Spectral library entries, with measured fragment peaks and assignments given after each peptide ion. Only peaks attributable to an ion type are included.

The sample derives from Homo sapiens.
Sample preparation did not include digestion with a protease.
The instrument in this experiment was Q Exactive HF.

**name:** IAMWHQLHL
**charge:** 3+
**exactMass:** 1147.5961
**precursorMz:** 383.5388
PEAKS
104.053 4.8 imm(M);
110.072 42.7 imm(H);
132.102 3.8 y1;
157.134 14.0 a2;
159.092 52.6 imm(W);
175.091 23.0 internal AM-CO;
185.129 5.7 b2;
203.086 6.0 internal AM;
251.151 9.9 y2-H2O;
266.126 15.0 internal HQ;
269.162 35.9 y2;
324.146 15.2 internal WH;
379.210 20.5 internal HQL;
452.206 16.4 internal WHQ;
455.188 5.9 internal MWH;
492.294 8.8 y4-H2O;
493.279 7.9 y4-NH3;
510.305 20.2 y4;
516.269 14.4 internal HQLH;
526.224 7.2 internal AMWH;
565.290 11.8 internal WHQL;
647.365 100.0 y5;
739.374 3.5 a6;
767.369 18.2 b6;
816.422 25.5 y6-NH3;
833.445 83.2 y6;
964.487 18.0 y7;
1035.522 32.1 y8
$$$$
Chance of being right: 0.99

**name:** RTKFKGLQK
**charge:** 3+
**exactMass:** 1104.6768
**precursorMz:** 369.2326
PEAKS
101.071 3.9 imm(Q);
120.081 18.8 imm(F);
129.103 100.0 y1-H2O;
130.087 21.4 y1-NH3;
143.118 16.3 internal GL-CO;
147.113 17.5 y1;
171.113 6.1 internal GL;
230.162 3.4 a2;
257.162 8.4 y2-H2O;
275.172 6.6 y2;
276.172 3.5 internal KF;
299.172 3.0 internal GLQ;
386.252 30.1 b3;
428.251 6.8 y4-NH3;
445.278 40.1 y4;
505.326 61.8 a4;
515.310 31.6 b4-H2O;
533.321 31.0 b4;
556.348 5.8 y5-NH3;
573.374 21.2 y5;
644.390 8.3 b5-NH3;
661.417 45.8 b5;
700.427 18.2 b6-H2O;
718.439 19.5 b6;
720.444 7.0 y6;
803.528 65.3 a7;
813.512 8.1 b7-H2O;
831.523 46.0 b7;
931.585 4.1 a8;
942.554 16.9 b8-NH3;
959.581 22.4 b8;
1105.687 90.4 p
$$$$
Chance of being right: 0.99